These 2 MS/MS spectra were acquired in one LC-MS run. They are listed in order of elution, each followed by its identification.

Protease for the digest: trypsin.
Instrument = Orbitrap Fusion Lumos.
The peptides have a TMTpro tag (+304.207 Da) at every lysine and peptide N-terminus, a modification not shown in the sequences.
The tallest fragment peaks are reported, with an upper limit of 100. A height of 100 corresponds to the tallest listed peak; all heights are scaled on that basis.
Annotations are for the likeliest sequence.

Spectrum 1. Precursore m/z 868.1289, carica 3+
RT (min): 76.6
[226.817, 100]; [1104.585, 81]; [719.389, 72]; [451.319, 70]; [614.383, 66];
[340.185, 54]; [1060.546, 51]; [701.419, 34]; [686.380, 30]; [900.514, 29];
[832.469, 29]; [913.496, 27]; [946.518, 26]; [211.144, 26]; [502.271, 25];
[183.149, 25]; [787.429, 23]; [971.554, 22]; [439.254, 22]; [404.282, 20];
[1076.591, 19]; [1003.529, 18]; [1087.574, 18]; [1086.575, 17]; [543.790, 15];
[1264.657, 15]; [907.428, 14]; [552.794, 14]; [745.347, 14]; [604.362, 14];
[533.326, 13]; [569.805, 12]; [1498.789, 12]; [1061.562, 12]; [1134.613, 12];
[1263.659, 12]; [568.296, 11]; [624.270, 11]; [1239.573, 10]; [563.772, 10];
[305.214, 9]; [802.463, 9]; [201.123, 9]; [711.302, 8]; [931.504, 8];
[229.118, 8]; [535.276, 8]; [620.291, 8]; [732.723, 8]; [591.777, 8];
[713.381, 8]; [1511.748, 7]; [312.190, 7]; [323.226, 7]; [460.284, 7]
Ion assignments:
y1+ +K: 451.319
y2+ +Y: 614.383
y3+ +S: 701.419
y4+ +T: 802.463
y5+ +T(+27.99): 931.504
y6+ +E: 1060.546
y10+: 1498.789
b1+ +V: 404.282
b2+ +E: 533.326
b3+ +A: 604.362
b4+ +D: 719.389
b5+ +L: 832.469
b6+ +N: 946.518
b7+ +G: 1003.529
b8+ +T: 1104.585
y5-H2O+: 913.496
b8-H2O+: 1086.575
a8+: 1076.591
int PI-CO: 183.149
int DL-CO: 201.123
int PI: 211.144
int DL: 229.118
int TPI: 312.190
int PIE: 340.185
int PIEV: 439.254
int PIEVE: 568.296
tag ion: 305.214
b8-H2O+ 13C: 1087.574
Call: VEADLNGTPIEVET(+27.99)TSYK
Conf.: 0.85
Calculated monoisotopic mass: 2601.3671 Da
Bond coverage: 14 of 17
Organism: Bdellovibrio bacteriovorus

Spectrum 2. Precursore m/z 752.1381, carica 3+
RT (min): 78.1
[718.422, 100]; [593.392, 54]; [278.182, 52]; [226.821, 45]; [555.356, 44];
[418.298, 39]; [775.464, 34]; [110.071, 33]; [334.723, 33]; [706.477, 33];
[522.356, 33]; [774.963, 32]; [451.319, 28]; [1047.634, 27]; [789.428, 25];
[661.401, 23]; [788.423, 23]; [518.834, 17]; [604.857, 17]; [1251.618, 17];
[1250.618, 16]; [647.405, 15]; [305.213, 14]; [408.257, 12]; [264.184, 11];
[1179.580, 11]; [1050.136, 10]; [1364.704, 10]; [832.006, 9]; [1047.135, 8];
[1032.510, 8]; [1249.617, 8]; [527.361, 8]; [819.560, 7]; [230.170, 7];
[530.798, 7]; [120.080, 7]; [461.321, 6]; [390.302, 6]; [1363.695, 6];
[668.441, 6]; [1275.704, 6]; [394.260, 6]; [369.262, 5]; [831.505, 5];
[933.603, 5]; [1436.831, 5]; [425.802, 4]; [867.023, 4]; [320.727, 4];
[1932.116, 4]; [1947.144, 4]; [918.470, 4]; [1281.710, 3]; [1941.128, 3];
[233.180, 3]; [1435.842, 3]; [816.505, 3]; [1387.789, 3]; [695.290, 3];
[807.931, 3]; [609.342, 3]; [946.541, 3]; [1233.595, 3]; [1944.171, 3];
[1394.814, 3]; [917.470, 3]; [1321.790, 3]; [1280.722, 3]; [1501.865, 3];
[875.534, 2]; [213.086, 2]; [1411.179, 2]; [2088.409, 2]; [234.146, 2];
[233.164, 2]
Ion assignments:
y1+ +K: 451.319
y2+ +A: 522.356
y3+ +A: 593.392
y4+ +I: 706.477
y5+ +I: 819.560
y6+ +N: 933.603
b1++ +K: 369.262
b2++ +L: 425.802
b3++ +A: 461.321
b4++ +D: 518.834
b6++ +S(+27.99)G: 604.857
b7+ +L: 1321.790
b7++: 661.401
b8+ +N: 1435.842
b8++: 718.422
b9++ +I: 774.963
b10++ +I: 831.505
b11++ +A: 867.023
tag ion: 305.213
b9++ 13C: 775.464
b10++ 13C: 832.006
Call: KLADS(+27.99)GLNIIAAK
Conf.: 0.90
Calculated monoisotopic mass: 2253.3878 Da
Bond coverage: 11 of 12